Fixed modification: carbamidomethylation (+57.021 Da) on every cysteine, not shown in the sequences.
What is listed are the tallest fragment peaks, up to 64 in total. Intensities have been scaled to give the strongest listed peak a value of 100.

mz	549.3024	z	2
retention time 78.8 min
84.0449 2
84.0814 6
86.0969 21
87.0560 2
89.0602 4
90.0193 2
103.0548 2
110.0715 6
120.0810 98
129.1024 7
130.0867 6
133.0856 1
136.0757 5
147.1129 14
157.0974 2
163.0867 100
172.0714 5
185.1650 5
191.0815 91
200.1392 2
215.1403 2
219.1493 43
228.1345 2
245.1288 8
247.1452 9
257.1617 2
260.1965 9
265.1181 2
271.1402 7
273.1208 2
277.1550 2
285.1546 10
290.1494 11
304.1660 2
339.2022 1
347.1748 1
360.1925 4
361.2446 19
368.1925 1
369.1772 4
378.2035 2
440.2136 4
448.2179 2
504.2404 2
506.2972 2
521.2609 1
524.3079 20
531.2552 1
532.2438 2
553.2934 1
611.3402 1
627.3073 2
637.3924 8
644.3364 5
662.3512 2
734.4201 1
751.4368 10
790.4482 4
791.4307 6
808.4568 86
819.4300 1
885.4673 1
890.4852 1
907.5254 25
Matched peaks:
* 163.0867 = a1
* 120.0810 = imm. F
* 191.0815 = b1
* 808.4568 = y7
* 907.5254 = y8
* 86.0969 = imm. L/I
* 524.3079 = y4
* 361.2446 = y3
* 147.1129 = y1
* 290.1494 = b2
* 751.4368 = y6
* 285.1546 = internal GNI
* 260.1965 = y2
* 637.3924 = y5
* 129.1024 = y1-H2O
* 271.1402 = internal VGN
* 84.0814 = imm. K-NH3
* 791.4307 = y7-NH3
* 130.0867 = y1-NH3
* 172.0714 = internal GN
* 136.0757 = imm. Y
* 360.1925 = internal IYT-H2O
* 790.4482 = y7-H2O
* 265.1181 = internal YT
* 157.0974 = internal VG
* 506.2972 = y4-H2O
* 215.1403 = internal TL
* 228.1345 = internal NI
* 378.2035 = internal IYT
* 448.2179 = internal GNIY
* 277.1550 = internal IY
* 87.0560 = imm. N
* 200.1392 = internal NI-CO
* 347.1748 = b3
Peptide call: [+43.0058]-FVGNIYTLK
Conf.: 99%
Modified residues: carbamylation on the N-terminus
Elemental formula: C52H80N12O14
Mass error: -1.3 ppm
Bond coverage: 8 of 8
Protein: Protein Wiz (WIZ, O95785)
Protein positions: 1589-1597
Order not fixed by the main ion series: none

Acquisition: The sample derives from Homo sapiens. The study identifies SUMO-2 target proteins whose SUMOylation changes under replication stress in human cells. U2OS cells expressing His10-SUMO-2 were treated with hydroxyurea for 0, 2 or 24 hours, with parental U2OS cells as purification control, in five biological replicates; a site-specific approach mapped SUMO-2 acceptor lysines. Recorded for this sample: strain: U2OS; treatment: hydroxyurea; time: 2 h; extract: His10-SUMO-2 conjugate purification (denaturing). The digesting enzyme was trypsin. MS2 fragmentation method: HCD.